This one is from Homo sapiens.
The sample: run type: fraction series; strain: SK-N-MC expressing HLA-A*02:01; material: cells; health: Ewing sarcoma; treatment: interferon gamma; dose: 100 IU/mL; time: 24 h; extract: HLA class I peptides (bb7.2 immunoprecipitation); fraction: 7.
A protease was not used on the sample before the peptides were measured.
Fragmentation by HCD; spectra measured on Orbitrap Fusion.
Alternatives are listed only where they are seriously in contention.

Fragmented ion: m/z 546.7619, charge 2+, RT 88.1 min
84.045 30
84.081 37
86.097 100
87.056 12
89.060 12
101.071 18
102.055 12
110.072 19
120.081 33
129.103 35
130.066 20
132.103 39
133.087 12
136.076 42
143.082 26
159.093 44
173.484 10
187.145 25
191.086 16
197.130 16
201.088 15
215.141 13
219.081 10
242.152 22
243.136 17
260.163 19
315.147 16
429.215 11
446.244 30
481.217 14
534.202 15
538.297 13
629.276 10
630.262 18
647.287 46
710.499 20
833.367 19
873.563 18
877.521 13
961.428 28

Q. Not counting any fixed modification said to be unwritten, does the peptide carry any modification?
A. No reportable modification.

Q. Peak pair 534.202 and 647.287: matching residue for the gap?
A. Taking the difference yields 113.085, in agreement with leucine or isoleucine (L/I), residue mass 113.084.

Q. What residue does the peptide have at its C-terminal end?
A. Leucine or isoleucine (L/I)

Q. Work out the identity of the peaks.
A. imm(Q-NH3) at 84.045, imm(L/I) at 86.097, imm(N) at 87.056, imm(Q) at 101.071, y1 at 132.103, imm(W) at 159.093, a2 at 191.086, b2 at 219.081, y2-H2O at 242.152, y2-NH3 at 243.136, y2 at 260.163, int WQ at 315.147, y3-NH3 at 429.215, y3 at 446.244, b5 at 534.202, b6-H2O at 629.276, b6-NH3 at 630.262, b6 at 647.287, b7 at 833.367, b8 at 961.428

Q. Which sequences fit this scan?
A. SMNSNIWQI, 0.99

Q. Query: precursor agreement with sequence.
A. theoretical_mz=546.7608; error=+2.1 ppm.

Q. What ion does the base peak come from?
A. m/z 86.097 is identified as imm(L/I), representing the immonium ion of leucine or isoleucine.